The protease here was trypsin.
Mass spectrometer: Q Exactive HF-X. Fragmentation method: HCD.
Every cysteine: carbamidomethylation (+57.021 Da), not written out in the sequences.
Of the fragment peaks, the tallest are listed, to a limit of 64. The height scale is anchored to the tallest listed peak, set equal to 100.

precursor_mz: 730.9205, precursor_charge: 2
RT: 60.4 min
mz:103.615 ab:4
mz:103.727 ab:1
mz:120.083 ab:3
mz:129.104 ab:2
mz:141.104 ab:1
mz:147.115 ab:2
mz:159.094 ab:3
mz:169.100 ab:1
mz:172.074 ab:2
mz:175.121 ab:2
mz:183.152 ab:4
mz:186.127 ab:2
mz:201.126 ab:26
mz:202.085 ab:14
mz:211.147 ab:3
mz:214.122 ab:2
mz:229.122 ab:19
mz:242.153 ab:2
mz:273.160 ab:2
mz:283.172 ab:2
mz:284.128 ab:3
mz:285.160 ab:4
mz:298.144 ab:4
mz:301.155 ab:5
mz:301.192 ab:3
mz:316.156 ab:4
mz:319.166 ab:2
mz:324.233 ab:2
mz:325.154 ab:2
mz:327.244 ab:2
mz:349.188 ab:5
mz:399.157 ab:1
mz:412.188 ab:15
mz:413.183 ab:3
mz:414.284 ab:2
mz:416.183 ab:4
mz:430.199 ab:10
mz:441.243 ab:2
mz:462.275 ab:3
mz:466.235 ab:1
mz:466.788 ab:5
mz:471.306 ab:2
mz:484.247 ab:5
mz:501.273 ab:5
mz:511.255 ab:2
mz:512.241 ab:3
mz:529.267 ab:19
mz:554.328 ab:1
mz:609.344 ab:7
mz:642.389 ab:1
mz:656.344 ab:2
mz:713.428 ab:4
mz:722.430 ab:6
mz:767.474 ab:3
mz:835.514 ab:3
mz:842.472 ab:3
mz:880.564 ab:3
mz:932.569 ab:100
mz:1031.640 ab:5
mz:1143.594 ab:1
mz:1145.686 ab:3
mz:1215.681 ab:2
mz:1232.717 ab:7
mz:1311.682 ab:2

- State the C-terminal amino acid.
  Arginine, symbol R.

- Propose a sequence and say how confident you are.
  #1 DISNVPIIFISSR, 99%

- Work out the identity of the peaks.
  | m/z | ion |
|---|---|
| 120.083 | immonium F |
| 175.121 | y1 |
| 183.152 | int(PI-CO) |
| 186.127 | int(NV-CO) |
| 201.126 | a2 |
| 202.085 | int(SN) |
| 211.147 | int(PI) |
| 214.122 | int(NV) |
| 229.122 | b2 |
| 298.144 | b3-H2O |
| 301.155 | int(SNV) |
| 316.156 | b3 |
| 324.233 | int(PII) |
| 349.188 | y3 |
| 412.188 | b4-H2O |
| 430.199 | b4 |
| 462.275 | y4 |
| 466.788 | y8^2+ |
| 471.306 | int(PIIF) |
| 501.273 | a5 |
| 511.255 | b5-H2O |
| 512.241 | b5-NH3 |
| 529.267 | b5 |
| 609.344 | y5 |
| 722.430 | y6 |
| 835.514 | y7 |
| 932.569 | y8 |
| 1031.640 | y9 |
| 1145.686 | y10 |
| 1215.681 | y11-NH3 |
| 1232.717 | y11 |

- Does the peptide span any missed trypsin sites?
  None present.

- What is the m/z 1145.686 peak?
  The ion observed at m/z 1145.686 is y10. It represents the last 10 residues (NVPIIFISSR), charge 1+.

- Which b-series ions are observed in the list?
  b2, b3, b4 and b5.